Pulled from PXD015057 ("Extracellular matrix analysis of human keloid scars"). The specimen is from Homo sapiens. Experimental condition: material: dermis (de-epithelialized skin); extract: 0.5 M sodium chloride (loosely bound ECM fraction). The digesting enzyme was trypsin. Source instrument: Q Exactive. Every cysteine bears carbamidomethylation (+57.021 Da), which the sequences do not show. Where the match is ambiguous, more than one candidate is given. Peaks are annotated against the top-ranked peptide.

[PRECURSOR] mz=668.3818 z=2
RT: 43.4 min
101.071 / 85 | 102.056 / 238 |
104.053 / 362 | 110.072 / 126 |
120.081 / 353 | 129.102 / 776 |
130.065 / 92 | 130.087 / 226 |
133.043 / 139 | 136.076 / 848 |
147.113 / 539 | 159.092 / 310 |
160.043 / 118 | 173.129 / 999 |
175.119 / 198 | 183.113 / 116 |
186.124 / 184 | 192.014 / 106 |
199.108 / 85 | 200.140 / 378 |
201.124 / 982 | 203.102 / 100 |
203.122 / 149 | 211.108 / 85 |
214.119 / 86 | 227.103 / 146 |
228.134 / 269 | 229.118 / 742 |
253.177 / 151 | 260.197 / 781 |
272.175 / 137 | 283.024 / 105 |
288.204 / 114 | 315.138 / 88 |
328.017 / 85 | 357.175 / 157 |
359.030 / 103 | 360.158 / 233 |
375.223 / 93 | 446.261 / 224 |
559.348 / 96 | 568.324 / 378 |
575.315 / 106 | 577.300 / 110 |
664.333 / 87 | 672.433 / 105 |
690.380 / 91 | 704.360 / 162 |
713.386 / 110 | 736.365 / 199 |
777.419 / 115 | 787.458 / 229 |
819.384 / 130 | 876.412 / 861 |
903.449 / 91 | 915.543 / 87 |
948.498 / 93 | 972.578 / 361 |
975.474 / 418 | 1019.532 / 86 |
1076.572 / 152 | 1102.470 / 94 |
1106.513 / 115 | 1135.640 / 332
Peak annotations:
147.113  y1
260.197  y2
375.223  y3
446.261  y4
559.348  y5
672.433  y6
787.458  y7
915.543  y8
972.578  y9
1135.640  y10
568.324  y10^2+
201.124  b2
664.333  b6
777.419  b7
1076.572  b10
129.102  y1-H2O
130.087  y1-NH3
183.113  b2-H2O
173.129  a2
186.124  int. GK
229.118  int. DL
136.076  immonium Y
Peptide: SLYGKDLIADLK (confidence 0.99)
Mods: none; Monoisotopic mass: 1334.7446 Da; Matched intensity: 54%; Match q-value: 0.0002; Protein match: Annexin A6 (ANXA6, P08133); Organism: Homo sapiens; Observed mass: 1334.749 Da; Residues the ladder does not order: S1-L2